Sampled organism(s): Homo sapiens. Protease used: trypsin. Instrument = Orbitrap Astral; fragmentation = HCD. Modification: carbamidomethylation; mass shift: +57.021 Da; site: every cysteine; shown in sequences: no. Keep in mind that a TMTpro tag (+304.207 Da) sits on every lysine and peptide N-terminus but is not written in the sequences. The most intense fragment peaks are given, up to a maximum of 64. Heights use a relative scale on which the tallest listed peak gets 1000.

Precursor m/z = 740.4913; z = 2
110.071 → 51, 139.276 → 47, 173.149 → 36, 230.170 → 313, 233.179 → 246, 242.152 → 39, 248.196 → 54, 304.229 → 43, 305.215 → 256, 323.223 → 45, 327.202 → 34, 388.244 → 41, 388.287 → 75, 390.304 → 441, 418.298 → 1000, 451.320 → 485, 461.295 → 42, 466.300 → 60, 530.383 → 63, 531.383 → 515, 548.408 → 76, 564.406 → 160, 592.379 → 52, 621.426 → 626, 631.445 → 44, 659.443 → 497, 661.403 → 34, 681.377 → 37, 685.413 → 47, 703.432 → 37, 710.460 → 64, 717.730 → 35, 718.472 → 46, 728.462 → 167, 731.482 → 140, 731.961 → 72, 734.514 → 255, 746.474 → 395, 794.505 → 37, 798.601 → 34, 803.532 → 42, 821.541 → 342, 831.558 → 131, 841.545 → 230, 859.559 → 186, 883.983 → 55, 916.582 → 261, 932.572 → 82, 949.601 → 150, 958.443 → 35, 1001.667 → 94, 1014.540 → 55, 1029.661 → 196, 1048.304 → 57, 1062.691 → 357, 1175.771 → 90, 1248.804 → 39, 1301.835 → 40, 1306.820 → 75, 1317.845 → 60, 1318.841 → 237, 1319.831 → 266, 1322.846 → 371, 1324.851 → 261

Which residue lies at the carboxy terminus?
Lysine, symbol K.

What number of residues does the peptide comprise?
8 residues long.

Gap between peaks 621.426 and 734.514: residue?
The spacing comes out at 113.088. That corresponds to leucine or isoleucine (L/I), residue mass 113.084.

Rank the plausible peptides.
  LLQSLGLK	confident, 99%

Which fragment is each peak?
b1 418.298 | y3 621.426 | b2 531.383 | b3 659.443 | y1 451.320 | a1 390.304 | b4 746.474 | y7 1062.691 | y5 821.541 | b6 916.582 | whole tag 305.215 | y4 734.514 | b5-H2O 841.545 | b7 1029.661 | b5 859.559 | b4-H2O 728.462 | y2 564.406 | y6 949.601 | precursor-H2O++ 731.482 | a5 831.558 | a7 1001.667 | y6-NH3 932.572 | y6-H2O++ 466.300 | a3 631.445 | y5-H2O 803.532 | internal LQ 242.152

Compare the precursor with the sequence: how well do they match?
-0.1 ppm, based on a calculated m/z of 740.4913.

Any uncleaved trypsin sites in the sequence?
Missed sites: 0.

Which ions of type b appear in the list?
b1, b2, b3, b4, b5, b6 and b7.

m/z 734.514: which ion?
m/z 734.514 represents y4, namely the last 4 residues (LGLK), charge 1+.